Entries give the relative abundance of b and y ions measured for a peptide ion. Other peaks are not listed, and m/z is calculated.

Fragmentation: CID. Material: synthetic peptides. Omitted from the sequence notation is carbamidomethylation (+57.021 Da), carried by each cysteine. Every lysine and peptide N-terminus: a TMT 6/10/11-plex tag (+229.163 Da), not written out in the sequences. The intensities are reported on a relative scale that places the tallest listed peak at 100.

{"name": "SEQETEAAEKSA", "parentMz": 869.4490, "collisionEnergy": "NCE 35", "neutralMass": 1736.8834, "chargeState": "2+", "peaks": {"317.202": [8, "b1"],"446.245": [20, "b2"],"534.345": [39, "y3"],"574.303": [24, "b3"],"582.801": [15, "y9^2+"],"646.830": [4, "y10^2+"],"663.387": [26, "y4"],"703.346": [41, "b4"],"711.352": [6, "y11^2+"],"734.425": [27, "y5"],"781.409": [100, "b10^2+"],"804.394": [27, "b5"],"805.462": [77, "y6"],"824.925": [66, "b11^2+"],"933.436": [40, "b6"],"934.504": [30, "y7"],"1004.473": [31, "b7"],"1035.552": [39, "y8"],"1075.510": [24, "b8"],"1164.595": [15, "y9"],"1204.553": [32, "b9"],"1292.653": [14, "y10"],"1421.696": [9, "y11"],"1561.811": [2, "b10"]}}

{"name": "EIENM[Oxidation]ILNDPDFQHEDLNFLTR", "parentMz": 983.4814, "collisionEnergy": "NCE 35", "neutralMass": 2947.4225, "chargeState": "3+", "peaks": {"359.213": [1, "b1"],"389.251": [2, "y3"],"472.297": [1, "b2"],"536.319": [2, "y4"],"572.791": [6, "y9^2+"],"601.339": [4, "b3"],"650.362": [3, "y5"],"710.354": [12, "y11^2+"],"715.382": [2, "b4"],"763.446": [9, "y6"],"816.394": [100, "y13^2+"],"862.418": [6, "b5"],"873.908": [3, "y14^2+"],"878.473": [9, "y7"],"930.929": [4, "y15^2+"],"971.464": [5, "b14^2+"],"975.502": [5, "b6"],"1007.516": [11, "y8"],"1035.986": [2, "b15^2+"],"1044.013": [3, "y17^2+"],"1088.586": [4, "b7"],"1093.499": [8, "b16^2+"],"1117.531": [1, "y18^2+"],"1144.575": [10, "y9"],"1150.041": [3, "b17^2+"],"1174.552": [4, "y19^2+"],"1202.629": [5, "b8"],"1207.063": [3, "b18^2+"],"1272.633": [3, "y10"],"1295.616": [2, "y21^2+"],"1317.656": [41, "b9"],"1387.663": [3, "b21^2+"],"1419.702": [3, "y11"],"1529.735": [2, "b11"],"1631.781": [3, "y13"]}}

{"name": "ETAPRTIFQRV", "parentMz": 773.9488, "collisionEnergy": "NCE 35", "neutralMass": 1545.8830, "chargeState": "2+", "peaks": {"359.213": [5, "b1"],"443.253": [7, "b6^2+"],"460.260": [5, "b2"],"531.298": [5, "b3"],"544.322": [2, "y9^2+"],"573.329": [5, "b8^2+"],"594.846": [43, "y10^2+"],"628.350": [2, "b4"],"637.359": [5, "b9^2+"],"715.409": [100, "b10^2+"],"1016.600": [2, "y8"],"1273.710": [5, "b9"]}}

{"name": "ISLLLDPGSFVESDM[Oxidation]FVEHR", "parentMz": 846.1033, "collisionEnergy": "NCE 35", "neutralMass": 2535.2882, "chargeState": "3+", "peaks": {"312.178": [7, "y2"],"343.254": [3, "b1"],"417.700": [4, "y6^2+"],"430.286": [1, "b2"],"441.220": [9, "y3"],"518.729": [2, "y8^2+"],"540.289": [5, "y4"],"543.370": [6, "b3"],"583.251": [3, "y9^2+"],"632.785": [4, "y10^2+"],"656.454": [10, "b4"],"687.357": [5, "y5"],"706.319": [4, "y11^2+"],"749.835": [4, "y12^2+"],"769.539": [16, "b5"],"826.872": [93, "y14^2+"],"834.393": [7, "y6"],"884.565": [100, "b6"],"940.928": [2, "y16^2+"],"949.420": [5, "y7"],"997.470": [1, "y17^2+"],"1036.452": [13, "y8"],"1038.640": [4, "b8"],"1097.528": [3, "y19^2+"],"1125.672": [5, "b9"],"1165.494": [18, "y9"],"1181.596": [7, "b19^2+"],"1264.563": [7, "y10"],"1272.740": [4, "b10"],"1371.808": [5, "b11"],"1411.631": [2, "y11"],"1500.851": [4, "b12"],"1587.883": [1, "b13"],"1652.737": [2, "y14"],"1702.910": [3, "b14"]}}

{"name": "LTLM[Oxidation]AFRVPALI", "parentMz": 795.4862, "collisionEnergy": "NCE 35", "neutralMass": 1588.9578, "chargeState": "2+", "peaks": {"245.186": [1, "y2"],"316.223": [3, "y3"],"343.254": [14, "b1"],"413.276": [11, "y4"],"444.302": [10, "b2"],"512.344": [5, "y5"],"539.818": [27, "b7^2+"],"557.386": [21, "b3"],"589.352": [14, "b8^2+"],"624.363": [1, "y11^2+"],"637.878": [4, "b9^2+"],"668.445": [9, "y6"],"673.397": [37, "b10^2+"],"704.421": [7, "b4"],"729.939": [100, "b11^2+"],"775.459": [10, "b5"],"815.514": [9, "y7"],"886.551": [12, "y8"],"922.527": [6, "b6"],"1033.586": [9, "y9"],"1078.628": [6, "b7"],"1146.670": [9, "y10"],"1177.696": [15, "b8"],"1247.718": [18, "y11"],"1345.786": [1, "b10"]}}

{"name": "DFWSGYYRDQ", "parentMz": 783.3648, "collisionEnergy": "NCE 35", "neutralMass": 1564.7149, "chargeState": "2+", "peaks": {"345.197": [17, "b1"],"401.180": [3, "y6^2+"],"418.204": [2, "y3"],"492.266": [7, "b2"],"581.268": [5, "y4"],"652.817": [27, "b8^2+"],"678.345": [10, "b3"],"710.330": [100, "b9^2+"],"744.331": [6, "y5"],"765.377": [25, "b4"],"801.353": [5, "y6"],"822.398": [6, "b5"],"888.385": [11, "y7"],"985.462": [13, "b6"],"1074.464": [10, "y8"],"1148.525": [6, "b7"],"1221.532": [18, "y9"],"1419.653": [1, "b9"]}}

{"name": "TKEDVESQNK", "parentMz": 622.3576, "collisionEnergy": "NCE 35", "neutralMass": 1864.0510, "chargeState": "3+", "peaks": {"376.276": [5, "y1"],"409.263": [6, "b3^2+"],"466.776": [100, "b4^2+"],"490.319": [8, "y2"],"516.310": [8, "b5^2+"],"580.832": [17, "b6^2+"],"688.476": [8, "b2"],"705.409": [15, "y4"],"745.399": [9, "b9^2+"],"767.927": [4, "y9^2+"],"834.452": [6, "y5"],"932.545": [3, "b4"],"933.520": [34, "y6"],"1031.614": [2, "b5"],"1048.547": [2, "y7"],"1160.656": [2, "b6"]}}

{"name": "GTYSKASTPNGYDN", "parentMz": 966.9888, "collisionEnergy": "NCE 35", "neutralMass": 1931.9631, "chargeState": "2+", "peaks": {"388.239": [2, "b2"],"551.303": [3, "b3"],"577.335": [7, "b7^2+"],"627.858": [13, "b8^2+"],"638.335": [2, "b4"],"648.325": [1, "y10^2+"],"679.268": [16, "y6"],"733.406": [24, "b10^2+"],"761.917": [17, "b11^2+"],"780.316": [4, "y7"],"843.449": [35, "b12^2+"],"867.348": [1, "y8"],"900.962": [100, "b13^2+"],"938.385": [1, "y9"],"995.593": [9, "b5"],"1066.630": [12, "b6"],"1153.662": [13, "b7"],"1254.709": [35, "b8"],"1295.643": [1, "y10"],"1382.675": [2, "y11"],"1646.786": [1, "y13"]}}

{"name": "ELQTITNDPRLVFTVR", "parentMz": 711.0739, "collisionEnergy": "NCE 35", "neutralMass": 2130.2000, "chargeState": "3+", "peaks": {"472.297": [1, "b2"],"494.309": [100, "y8^2+"],"734.456": [3, "y6"],"814.487": [3, "b5"],"979.051": [1, "b15^2+"],"987.610": [2, "y8"],"1144.605": [30, "b8"]}}

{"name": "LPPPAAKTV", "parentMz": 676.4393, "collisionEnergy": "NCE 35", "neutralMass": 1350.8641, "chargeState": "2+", "peaks": {"343.254": [43, "b1"],"408.263": [6, "y6^2+"],"440.307": [2, "b2"],"456.789": [17, "y7^2+"],"505.316": [73, "y8^2+"],"567.376": [2, "b7^2+"],"576.392": [2, "y3"],"617.900": [4, "b8^2+"],"647.429": [2, "y4"],"815.519": [9, "y6"],"912.572": [6, "y7"],"1009.624": [100, "y8"]}}

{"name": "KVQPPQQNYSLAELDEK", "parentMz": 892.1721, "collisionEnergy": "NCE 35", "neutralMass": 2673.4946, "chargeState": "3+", "peaks": {"343.752": [2, "b2^2+"],"376.276": [9, "y1"],"407.781": [15, "b3^2+"],"456.308": [5, "b4^2+"],"504.834": [2, "b5^2+"],"505.318": [33, "y2"],"568.863": [12, "b6^2+"],"587.428": [8, "b1"],"620.345": [26, "y3"],"632.893": [15, "b7^2+"],"686.497": [12, "b2"],"689.914": [43, "b8^2+"],"733.429": [30, "y4"],"771.446": [56, "b9^2+"],"814.555": [100, "b3"],"833.928": [1, "y12^2+"],"862.472": [62, "y5"],"871.504": [17, "b11^2+"],"882.454": [2, "y13^2+"],"907.022": [16, "b12^2+"],"911.608": [2, "b4"],"930.981": [44, "y14^2+"],"933.509": [40, "y6"],"971.544": [49, "b13^2+"],"1028.086": [22, "b14^2+"],"1046.593": [16, "y7"],"1085.599": [34, "b15^2+"],"1133.625": [28, "y8"],"1136.719": [7, "b6"],"1150.120": [12, "b16^2+"],"1264.778": [4, "b7"],"1296.688": [9, "y9"],"1378.821": [2, "b8"],"1410.731": [8, "y10"],"1538.790": [2, "y11"],"1541.884": [2, "b9"],"1763.901": [2, "y13"],"1860.954": [3, "y14"]}}

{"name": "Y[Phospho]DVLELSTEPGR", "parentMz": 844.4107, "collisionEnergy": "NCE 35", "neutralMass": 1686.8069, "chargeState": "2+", "peaks": {"329.193": [77, "y3"],"380.203": [6, "y7^2+"],"444.725": [8, "y8^2+"],"458.236": [15, "y4"],"473.200": [31, "b1"],"501.267": [17, "y9^2+"],"550.801": [10, "y10^2+"],"559.283": [22, "y5"],"588.227": [98, "b2"],"608.314": [5, "y11^2+"],"646.315": [45, "y6"],"687.295": [42, "b3"],"759.400": [100, "y7"],"800.379": [90, "b4"],"888.442": [32, "y8"],"929.422": [82, "b5"],"1001.526": [29, "y9"],"1042.506": [43, "b6"],"1100.595": [58, "y10"],"1129.538": [18, "b7"],"1215.622": [19, "y11"],"1230.586": [5, "b8"],"1359.628": [38, "b9"],"1456.681": [2, "b10"],"1513.703": [12, "b11"]}}

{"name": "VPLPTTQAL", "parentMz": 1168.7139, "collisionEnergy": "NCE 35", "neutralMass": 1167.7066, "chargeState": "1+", "peaks": {"329.239": [3, "b1"],"426.291": [3, "b2"],"432.245": [1, "y4"],"539.375": [30, "b3"],"630.346": [58, "y6"],"737.476": [8, "b5"],"743.430": [3, "y7"],"838.524": [11, "b6"],"840.483": [100, "y8"],"966.582": [28, "b7"],"1037.619": [38, "b8"]}}

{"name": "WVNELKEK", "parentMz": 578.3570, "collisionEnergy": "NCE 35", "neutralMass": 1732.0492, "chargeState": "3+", "peaks": {"188.642": [3, "y1^2+"],"376.276": [27, "y1"],"416.250": [31, "b1"],"431.792": [14, "y3^2+"],"488.334": [96, "y4^2+"],"505.318": [19, "y2"],"515.318": [22, "b2"],"552.855": [13, "y5^2+"],"609.877": [56, "y6^2+"],"614.876": [29, "b6^2+"],"629.361": [9, "b3"],"659.411": [100, "y7^2+"],"679.398": [39, "b7^2+"],"758.403": [39, "b4"],"862.576": [9, "y3"],"871.488": [8, "b5"],"975.660": [3, "y4"],"1218.746": [2, "y6"]}}